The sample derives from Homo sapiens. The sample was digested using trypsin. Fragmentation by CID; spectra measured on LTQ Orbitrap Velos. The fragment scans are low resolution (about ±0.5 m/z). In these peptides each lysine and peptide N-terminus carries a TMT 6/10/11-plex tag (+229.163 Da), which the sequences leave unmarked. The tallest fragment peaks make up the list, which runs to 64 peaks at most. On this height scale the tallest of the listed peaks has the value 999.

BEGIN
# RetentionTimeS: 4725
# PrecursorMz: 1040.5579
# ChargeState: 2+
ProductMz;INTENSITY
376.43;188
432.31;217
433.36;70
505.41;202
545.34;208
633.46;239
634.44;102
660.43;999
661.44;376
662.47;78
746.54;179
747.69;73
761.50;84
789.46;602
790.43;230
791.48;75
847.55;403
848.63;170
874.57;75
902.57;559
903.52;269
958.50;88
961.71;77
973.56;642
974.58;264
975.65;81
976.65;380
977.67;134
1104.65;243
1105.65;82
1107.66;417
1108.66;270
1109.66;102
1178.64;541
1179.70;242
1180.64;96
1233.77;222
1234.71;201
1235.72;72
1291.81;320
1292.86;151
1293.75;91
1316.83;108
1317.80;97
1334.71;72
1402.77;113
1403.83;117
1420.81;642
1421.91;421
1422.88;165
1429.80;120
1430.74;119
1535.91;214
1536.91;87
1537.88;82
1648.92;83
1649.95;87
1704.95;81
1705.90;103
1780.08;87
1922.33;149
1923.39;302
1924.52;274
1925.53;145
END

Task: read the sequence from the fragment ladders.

At charge 2+, a precursor m/z of 1040.5579 gives a neutral mass of 2079.101 Da.

From the C-terminus, the y series, with water plus one proton (19.018) as its origin:
y1 376.43: +357.41 = K(+229.16)
y2 505.41: +128.98 = E
y3 633.46: +128.05 = Q
y4 746.54: +113.08 = L/I
y5 847.55: +101.01 = T
y6 976.65: +129.10 = E
y7 1107.66: +131.01 = M
y8 1178.64: +70.98 = A
y9 1291.81: +113.17 = L/I
y10 1420.81: +129.00 = E
y11 1535.91: +115.10 = D
y12 1648.92: +113.01 = L/I
y13 1780.08: +131.16 = M
From the last y ion up to MH+: 300.03 = A with the terminal +229.16

Here is the b series, read from the N-terminus and starting from a proton (1.007):
b2 432.31: +431.30 = perhaps A + M, or C + V, or D + S, or T + T, after taking off the terminal +229.16 (order unknown)
b3 545.34: +113.03 = L/I
b4 660.43: +115.09 = D
b5 789.46: +129.03 = E
b6 902.57: +113.11 = L/I
b7 973.56: +70.99 = A
b8 1104.65: +131.09 = M
b9 1233.77: +129.12 = E
b10 1334.71: +100.94 = T
b(n) 1704.95: +370.24 = a stretch that the mass alone does not identify
Delta (MH+ - H2O - last b): 357.15 = K(+229.16)

The sequence assigned to this spectrum is AMLDELAMETLQEK, and its computed mass is 2079.100 Da. These steps cannot tell L from I.

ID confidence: 0.99
Matched peaks: 376.43 y1, 432.31 b2, 433.36 b2 isotope, 505.41 y2, 545.34 b3, 633.46 y3, 634.44 y3 isotope, 660.43 b4, 661.44 b4 isotope, 746.54 y4, 747.69 y4 isotope, 761.50 a5, 789.46 b5, 790.43 b5 isotope, 847.55 y5, 848.63 y5 isotope, 874.57 a6, 902.57 b6, 903.52 b6 isotope, 973.56 b7, 974.58 b7 isotope, 976.65 y6, 977.67 y6 isotope, 1104.65 b8, 1105.65 b8 isotope, 1107.66 y7, 1108.66 y7 isotope, 1178.64 y8, 1179.70 y8 isotope, 1233.77 b9, 1234.71 b9 isotope, 1291.81 y9, 1292.86 y9 isotope, 1334.71 b10, 1402.77 y10-H2O, 1403.83 y10-NH3, 1420.81 y10, 1421.91 y10 isotope, 1429.80 b11-H2O, 1430.74 b11-H2O isotope, 1535.91 y11, 1536.91 y11 isotope, 1648.92 y12, 1649.95 y12 isotope, 1704.95 b13, 1705.90 b13 isotope, 1780.08 y13